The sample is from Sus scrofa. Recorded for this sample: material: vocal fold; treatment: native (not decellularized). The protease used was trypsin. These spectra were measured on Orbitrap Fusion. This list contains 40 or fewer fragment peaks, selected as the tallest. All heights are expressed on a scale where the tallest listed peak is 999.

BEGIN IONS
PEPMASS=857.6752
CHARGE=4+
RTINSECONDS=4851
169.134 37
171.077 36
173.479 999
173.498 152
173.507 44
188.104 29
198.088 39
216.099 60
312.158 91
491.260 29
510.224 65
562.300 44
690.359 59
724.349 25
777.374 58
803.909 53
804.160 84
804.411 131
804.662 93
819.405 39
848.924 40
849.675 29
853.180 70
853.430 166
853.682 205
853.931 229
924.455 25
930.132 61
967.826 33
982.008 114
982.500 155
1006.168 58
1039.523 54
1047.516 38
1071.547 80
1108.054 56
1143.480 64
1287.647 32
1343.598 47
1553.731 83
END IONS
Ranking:
1. QSPVDINTSTAVHDPALKPLSLC[+58.0055]YEQATSQR	probable
Molecular formula: C146H235N41O52S | Calculated mass: 3426.6725 Da | Mass error: -0.2 ppm | Bond coverage: 14 of 30 | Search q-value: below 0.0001 | Source protein: Carbonic anhydrase (CA2, A0A8D0JUY7) | Stretches of unproven order: Q1-S2, P3-V4, N7-V12, P15-K18, P19-L20, S21-L22, C23-Y24, T28-R31
Explained peaks:
a2 188.10
b2-H2O 198.09
b2 216.10
internal PVD 312.16
y4 491.26
b5-NH3 510.22
y5 562.30
y6 690.36
b14-H2O²⁺ 724.35
y13²⁺ 777.37
y29⁴⁺ 803.91
y29⁴⁺ iso1 804.16
y29⁴⁺ iso2 804.41
y29⁴⁺ iso3 804.66
y7 819.41
p-H2O⁴⁺ 853.18
p-NH3⁴⁺ 853.43
p-NH3⁴⁺ iso1 853.68
p-NH3⁴⁺ iso2 853.93
b9-H2O 924.46
y25³⁺ 930.13
y26³⁺ 967.83
y17²⁺ 982.01
y27³⁺ 1006.17
y18²⁺ 1039.52
y29³⁺ 1071.55
y19²⁺ 1108.05
y9 1143.48
y11 1343.60
y13 1553.73